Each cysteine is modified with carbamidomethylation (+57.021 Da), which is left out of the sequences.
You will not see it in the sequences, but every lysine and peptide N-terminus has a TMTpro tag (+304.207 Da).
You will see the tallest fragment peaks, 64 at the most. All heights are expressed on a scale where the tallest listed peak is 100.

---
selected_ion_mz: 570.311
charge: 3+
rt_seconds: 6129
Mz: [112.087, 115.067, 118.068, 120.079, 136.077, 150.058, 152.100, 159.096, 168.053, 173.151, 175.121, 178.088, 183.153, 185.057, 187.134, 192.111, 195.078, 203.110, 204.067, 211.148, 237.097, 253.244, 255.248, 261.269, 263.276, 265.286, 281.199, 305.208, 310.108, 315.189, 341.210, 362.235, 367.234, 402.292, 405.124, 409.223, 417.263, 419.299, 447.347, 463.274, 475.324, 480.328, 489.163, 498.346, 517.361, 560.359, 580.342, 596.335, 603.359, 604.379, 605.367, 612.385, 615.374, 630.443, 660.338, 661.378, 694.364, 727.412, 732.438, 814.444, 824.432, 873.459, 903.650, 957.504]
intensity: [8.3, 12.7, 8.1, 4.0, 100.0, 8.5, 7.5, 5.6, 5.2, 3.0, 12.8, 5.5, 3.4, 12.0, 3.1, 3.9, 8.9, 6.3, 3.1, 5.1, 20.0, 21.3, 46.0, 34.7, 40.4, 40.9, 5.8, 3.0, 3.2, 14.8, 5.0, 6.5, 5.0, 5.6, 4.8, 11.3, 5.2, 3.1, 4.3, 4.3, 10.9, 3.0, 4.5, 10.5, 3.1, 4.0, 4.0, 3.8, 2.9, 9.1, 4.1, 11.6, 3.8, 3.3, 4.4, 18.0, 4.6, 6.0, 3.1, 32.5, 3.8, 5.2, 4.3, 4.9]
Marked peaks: 112.087 immonium R-NH3, 136.077 immonium Y, 175.121 y1, 362.235 b1, 475.324 b2, 480.328 y4-H2O, 498.346 y4, 612.385 y5, 661.378 b4, 727.412 y6, 814.444 y7
Putative peptide: GIEGAYSDNPIIR (confidence 0.99)
Modified residues: only the fixed ones
Calculated monoisotopic mass: 1707.9116 Da
Share of listed intensity explained: 32%
Backbone bonds with an ion: 8 of 12
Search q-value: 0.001
Measured neutral mass: 1707.911 Da
Residues the ladder does not order: E3-G4, A5-Y6, P10-I12

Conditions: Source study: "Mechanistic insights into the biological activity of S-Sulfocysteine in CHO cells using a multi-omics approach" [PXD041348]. Species of origin: Cricetulus griseus. Experimental condition: run type: fraction series; strain: CHO-K1 GS; material: cells; extract: tryptic peptides, high pH reversed-phase fraction; fraction: fraction 2. Digestion enzyme: trypsin. The mass spectrometer used for acquisition was timsTOF Pro.